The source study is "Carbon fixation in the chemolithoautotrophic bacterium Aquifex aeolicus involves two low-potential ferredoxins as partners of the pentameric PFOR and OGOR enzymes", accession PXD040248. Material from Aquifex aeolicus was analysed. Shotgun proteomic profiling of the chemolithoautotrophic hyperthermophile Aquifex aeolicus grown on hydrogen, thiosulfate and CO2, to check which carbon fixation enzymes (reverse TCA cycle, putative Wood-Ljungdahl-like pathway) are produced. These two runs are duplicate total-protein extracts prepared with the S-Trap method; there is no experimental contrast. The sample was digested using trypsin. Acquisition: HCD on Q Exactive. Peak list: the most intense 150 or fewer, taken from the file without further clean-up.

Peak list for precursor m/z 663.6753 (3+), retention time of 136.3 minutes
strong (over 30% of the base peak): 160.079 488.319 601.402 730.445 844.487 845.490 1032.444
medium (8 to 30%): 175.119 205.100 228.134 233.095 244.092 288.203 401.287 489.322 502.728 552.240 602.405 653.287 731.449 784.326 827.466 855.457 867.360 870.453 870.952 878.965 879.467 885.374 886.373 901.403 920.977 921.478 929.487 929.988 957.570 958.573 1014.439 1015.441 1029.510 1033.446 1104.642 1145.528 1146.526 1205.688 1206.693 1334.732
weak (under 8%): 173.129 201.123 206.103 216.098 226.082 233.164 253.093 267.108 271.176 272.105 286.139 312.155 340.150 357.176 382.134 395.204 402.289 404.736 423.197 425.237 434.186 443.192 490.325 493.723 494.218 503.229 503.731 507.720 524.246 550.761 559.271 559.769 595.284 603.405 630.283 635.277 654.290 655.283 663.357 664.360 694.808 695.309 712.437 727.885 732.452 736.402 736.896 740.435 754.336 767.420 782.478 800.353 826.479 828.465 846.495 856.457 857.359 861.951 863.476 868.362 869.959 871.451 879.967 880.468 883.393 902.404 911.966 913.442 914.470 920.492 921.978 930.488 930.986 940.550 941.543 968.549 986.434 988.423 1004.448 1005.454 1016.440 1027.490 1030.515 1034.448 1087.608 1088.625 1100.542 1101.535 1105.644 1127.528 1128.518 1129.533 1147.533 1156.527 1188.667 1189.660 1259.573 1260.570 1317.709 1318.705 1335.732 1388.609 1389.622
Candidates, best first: {"MTGLDHETFLNELSLLR": "99%"}
PTMs: none; Matched intensity: 80%; Taxon: Aquifex aeolicus; Neutral mass: 1988.004 Da; Residues the ladder does not order: G3-D5
Fragment annotation:
m/z 488.319: y4+
m/z 844.487: y7+
m/z 601.402: y5+
m/z 730.445: y6+
m/z 845.490: y7+ isotope
m/z 1032.444: b9+
m/z 205.100: a2+
m/z 489.322: y4+ isotope
m/z 175.119: y1+
m/z 602.405: y5+ isotope
m/z 1014.439: b9-H2O+
m/z 1145.528: b10+
m/z 885.374: b8+
m/z 1033.446: b9+ isotope
m/z 957.570: y8+
m/z 929.988: y16++ isotope
m/z 731.449: y6+ isotope
m/z 929.487: y16++
m/z 401.287: y3+
m/z 233.095: b2+
m/z 1205.688: y10+
m/z 879.467: y15++ isotope
m/z 878.965: y15++
m/z 920.977: y16-NH3++
m/z 288.203: y2+
m/z 228.134: internal LN
m/z 244.092: internal NE
m/z 827.466: y7-NH3+
m/z 870.453: y15-NH3++
m/z 1146.526: b10+ isotope
m/z 1206.693: y10+ isotope
m/z 1015.441: b9-H2O+ isotope
m/z 867.360: b8-H2O+
m/z 921.478: y16-NH3++ isotope
m/z 784.326: b7+
m/z 1334.732: y11+
m/z 958.573: y8+ isotope
m/z 1104.642: y9+
m/z 886.373: b8+ isotope
m/z 870.952: y15-NH3++ isotope
m/z 930.488: y16++ 2nd isotope
m/z 1259.573: b11+
m/z 286.139: internal GLD
m/z 846.495: y7+ 2nd isotope
m/z 1335.732: y11+ isotope
m/z 1004.448: a9+
m/z 712.437: y6-H2O+
m/z 940.550: y8-NH3+
m/z 1188.667: y10-NH3+
m/z 226.082: internal NE-H2O
m/z 1105.644: y9+ isotope
m/z 271.176: y2-NH3+
m/z 1388.609: b12+
m/z 1034.448: b9+ 2nd isotope
m/z 1260.570: b11+ isotope
m/z 1389.622: b12+ isotope
m/z 655.283: b6+
m/z 879.967: y15++ 2nd isotope
m/z 357.176: internal LNE
m/z 216.098: internal NE-CO
m/z 828.465: y7-NH3+ isotope
m/z 423.197: internal GLDH
m/z 201.123: internal LS
m/z 253.093: internal DH
m/z 868.362: b8-H2O+ isotope
m/z 921.978: y16-NH3++ 2nd isotope
m/z 826.479: y7-H2O+
m/z 869.959: y15-H2O++
m/z 694.808: b12++
m/z 267.108: internal HE
m/z 1147.533: b10+ 2nd isotope
m/z 1317.709: y11-NH3+
m/z 603.405: y5+ 2nd isotope
m/z 871.451: y15-NH3++ 2nd isotope
m/z 272.105: b3-H2O+
m/z 1087.608: y9-NH3+
m/z 736.402: y12++
m/z 880.468: y15++ 3rd isotope
m/z 434.186: b8-H2O++
m/z 507.720: b9-H2O++
m/z 490.325: y4+ 2nd isotope
m/z 402.289: y3+ isotope
m/z 1127.528: b10-H2O+
m/z 206.103: a2+ isotope
m/z 727.885: y12-NH3++
m/z 732.452: y6+ 2nd isotope
m/z 443.192: b8++
m/z 930.986: y16++ 3rd isotope
m/z 1005.454: a9+ isotope
m/z 1318.705: y11-NH3+ isotope
m/z 695.309: b12++ isotope
m/z 382.134: internal DHE
m/z 1016.440: b9-H2O+ 2nd isotope
m/z 173.129: internal LS-CO
m/z 630.283: b11++